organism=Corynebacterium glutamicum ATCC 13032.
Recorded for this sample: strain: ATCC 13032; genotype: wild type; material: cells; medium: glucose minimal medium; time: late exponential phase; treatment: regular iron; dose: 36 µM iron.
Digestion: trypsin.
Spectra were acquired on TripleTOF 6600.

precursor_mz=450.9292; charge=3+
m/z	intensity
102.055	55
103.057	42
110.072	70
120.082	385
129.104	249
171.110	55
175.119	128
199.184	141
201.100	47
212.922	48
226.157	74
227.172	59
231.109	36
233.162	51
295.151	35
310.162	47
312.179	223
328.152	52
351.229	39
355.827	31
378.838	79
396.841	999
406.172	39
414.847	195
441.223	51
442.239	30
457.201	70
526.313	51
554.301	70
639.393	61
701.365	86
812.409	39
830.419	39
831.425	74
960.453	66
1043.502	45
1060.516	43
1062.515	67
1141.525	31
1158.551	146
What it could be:
1) AEEVGLILLTHR [90%]
Mods: none
Formula: C60H103N17O18
Intensity explained: 15%
Backbone bonds with an ion: 4 of 11
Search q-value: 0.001
From protein: Zn-dependent hydrolases, including glyoxylases (Cgl0290, Q8NTL6)
Order taken from the database: A1-I7, L9-T10
Annotation:
| m/z | ion |
|---|---|
| 312.179 | y2 |
| 175.119 | y1 |
| 110.072 | Imm-H |
| 639.393 | y5 |
| 102.055 | Imm-E |
| 526.313 | y4 |
| 295.151 | y2-NH3 |